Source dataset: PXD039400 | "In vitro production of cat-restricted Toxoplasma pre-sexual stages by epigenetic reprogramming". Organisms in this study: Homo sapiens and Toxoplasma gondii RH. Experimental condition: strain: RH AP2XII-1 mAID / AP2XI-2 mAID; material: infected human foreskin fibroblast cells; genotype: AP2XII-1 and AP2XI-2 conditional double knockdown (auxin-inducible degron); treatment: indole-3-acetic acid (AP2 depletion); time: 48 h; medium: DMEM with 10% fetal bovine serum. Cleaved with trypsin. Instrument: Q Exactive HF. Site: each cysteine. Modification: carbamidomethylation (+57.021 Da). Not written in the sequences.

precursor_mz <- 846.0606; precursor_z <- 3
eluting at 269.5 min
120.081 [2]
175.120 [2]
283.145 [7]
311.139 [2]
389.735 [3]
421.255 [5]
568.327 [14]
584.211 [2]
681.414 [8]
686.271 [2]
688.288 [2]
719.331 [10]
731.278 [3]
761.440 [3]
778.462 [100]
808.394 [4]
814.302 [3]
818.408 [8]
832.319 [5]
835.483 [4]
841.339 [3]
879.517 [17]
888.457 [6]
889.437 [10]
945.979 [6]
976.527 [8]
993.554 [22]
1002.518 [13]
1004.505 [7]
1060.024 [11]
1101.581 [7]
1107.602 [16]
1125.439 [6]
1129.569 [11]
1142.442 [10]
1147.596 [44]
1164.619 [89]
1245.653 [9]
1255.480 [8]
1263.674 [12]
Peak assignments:
120.081,immonium F
175.120,y1
283.145,a2
311.139,b2
389.735,y6(2+)
421.255,y3
568.327,y4
681.414,y5
761.440,y6-17
778.462,y6
841.339,b7
879.517,y7
976.527,y8-17
993.554,y8
1107.602,y9
1142.442,b9
1147.596,y10-17
1164.619,y10
1255.480,b10-18
1263.674,y11
Assignment: FYTEEGNWDMVGNNTPIFFVR
Estimated confidence: 99%
Also possible: -
Modified residues: none
Elemental formula: C117H162N28O34S
Mass error: +2.8 ppm
Matched intensity: 74%
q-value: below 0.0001
Source protein: Peroxisomal catalase (Q9XZD5)
Organism: Toxoplasma gondii
Observed mass: 2535.160 Da
Residues whose order the peaks leave open: F1-Y2, T3-N7, W8-D9, F19-V20